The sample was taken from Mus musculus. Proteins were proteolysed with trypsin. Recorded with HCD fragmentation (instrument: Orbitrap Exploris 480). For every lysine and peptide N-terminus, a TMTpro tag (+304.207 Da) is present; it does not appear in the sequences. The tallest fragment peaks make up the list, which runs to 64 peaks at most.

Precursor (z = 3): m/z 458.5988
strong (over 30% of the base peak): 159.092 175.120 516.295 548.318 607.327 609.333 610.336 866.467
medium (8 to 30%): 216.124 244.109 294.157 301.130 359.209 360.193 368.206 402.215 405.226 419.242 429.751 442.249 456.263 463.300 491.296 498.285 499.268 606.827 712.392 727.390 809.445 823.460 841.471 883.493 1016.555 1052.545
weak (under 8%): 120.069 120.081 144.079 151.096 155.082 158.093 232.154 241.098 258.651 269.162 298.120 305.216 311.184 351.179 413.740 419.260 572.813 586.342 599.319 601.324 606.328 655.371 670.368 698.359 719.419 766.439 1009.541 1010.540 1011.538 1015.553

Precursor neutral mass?
The expression (m/z − 1.00728) × 3 evaluates to 1372.775 Da.

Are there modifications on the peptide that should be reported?
Nope.

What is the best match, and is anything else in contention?
WGPGRPPFR - 99%

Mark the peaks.
175.120 (y1), 419.242 (y3), 516.295 (y4), 258.651 (y4++), 413.740 (y7++), 883.493 (y8), 442.249 (y8++), 491.296 (b1), 548.318 (b2), 429.751 (b5++), 158.093 (y1-NH3), 402.215 (y3-NH3), 498.285 (y4-H2O), 499.268 (y4-NH3), 655.371 (y5-NH3), 712.392 (y6-NH3), 809.445 (y7-NH3), 405.226 (y7-NH3++), 866.467 (y8-NH3), 841.471 (b5-NH3), 463.300 (a1), 155.082 (int(GP)), 311.184 (int(PGR)), 368.206 (int(GPGR)), 120.081 (Imm-F), 159.092 (Imm-W), 305.216 (tag ion)

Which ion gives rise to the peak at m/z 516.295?
m/z 516.295: y4, the last 4 residues (PPFR), charge 1+.

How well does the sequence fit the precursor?
The m/z should be 458.5969 in theory, so the error is +4.1 ppm.

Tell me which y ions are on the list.
y1, y3, y4, y7 and y8.